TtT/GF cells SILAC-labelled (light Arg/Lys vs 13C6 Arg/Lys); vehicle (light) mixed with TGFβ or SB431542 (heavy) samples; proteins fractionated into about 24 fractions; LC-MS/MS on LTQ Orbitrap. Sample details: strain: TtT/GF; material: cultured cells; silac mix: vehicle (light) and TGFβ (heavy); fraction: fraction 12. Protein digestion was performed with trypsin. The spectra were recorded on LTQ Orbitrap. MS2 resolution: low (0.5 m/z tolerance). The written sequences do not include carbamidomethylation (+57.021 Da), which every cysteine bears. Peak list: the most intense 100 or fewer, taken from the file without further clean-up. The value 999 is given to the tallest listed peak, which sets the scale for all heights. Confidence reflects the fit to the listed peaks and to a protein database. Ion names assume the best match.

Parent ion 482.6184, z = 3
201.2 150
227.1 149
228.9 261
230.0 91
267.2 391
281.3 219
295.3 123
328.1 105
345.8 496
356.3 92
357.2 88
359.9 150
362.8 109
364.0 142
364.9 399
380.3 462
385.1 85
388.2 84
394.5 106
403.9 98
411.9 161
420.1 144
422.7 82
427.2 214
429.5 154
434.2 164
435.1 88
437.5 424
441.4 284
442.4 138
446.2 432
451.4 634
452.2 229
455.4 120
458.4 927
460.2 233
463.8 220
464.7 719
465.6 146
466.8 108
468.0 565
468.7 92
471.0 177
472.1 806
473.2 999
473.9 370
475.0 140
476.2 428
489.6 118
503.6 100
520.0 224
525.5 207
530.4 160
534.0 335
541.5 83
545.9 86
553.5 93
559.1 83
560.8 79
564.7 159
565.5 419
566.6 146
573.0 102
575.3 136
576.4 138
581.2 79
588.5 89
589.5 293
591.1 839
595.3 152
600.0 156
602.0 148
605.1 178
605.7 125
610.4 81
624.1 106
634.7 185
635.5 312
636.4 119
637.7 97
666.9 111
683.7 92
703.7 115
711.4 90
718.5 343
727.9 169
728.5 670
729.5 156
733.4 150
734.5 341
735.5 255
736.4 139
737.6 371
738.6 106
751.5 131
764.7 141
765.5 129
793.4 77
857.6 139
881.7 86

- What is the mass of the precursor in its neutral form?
  First m/z − 1.00728, then × 3: 1444.833 Da.

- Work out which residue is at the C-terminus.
  K, that is, lysine.

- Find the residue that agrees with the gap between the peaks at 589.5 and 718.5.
  Spacing 129.0 -> glutamate (E), residue mass 129.0.

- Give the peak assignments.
  * 267.2 = y3 +GGK(+6)
* 380.3 = y4 +L
* 451.4 = y5 +A
* 565.5 = y6 +N
* 728.5 = y7 +Y
* 364.9 = y7++
* 857.6 = y8 +E
* 429.5 = y8++
* 600.0 = y11++ +EVL
* 666.9 = y12++ +K(+6)
* 589.5 = b5
* 718.5 = b6 +E
* 359.9 = b6++
* 441.4 = b7++ +Y
* 534.0 = b9++ +NA
* 458.4 = b4-H2O
* 581.2 = b10-H2O++
* 452.2 = y5 isotope
* 566.6 = y6 isotope
* 729.5 = y7 isotope

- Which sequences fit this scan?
  LK(+6)EVLEYNALGGK(+6)
How sure: 99%

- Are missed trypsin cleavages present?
  No site was missed.

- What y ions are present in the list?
  y3, y4, y5, y6, y7, y8, y11 and y12.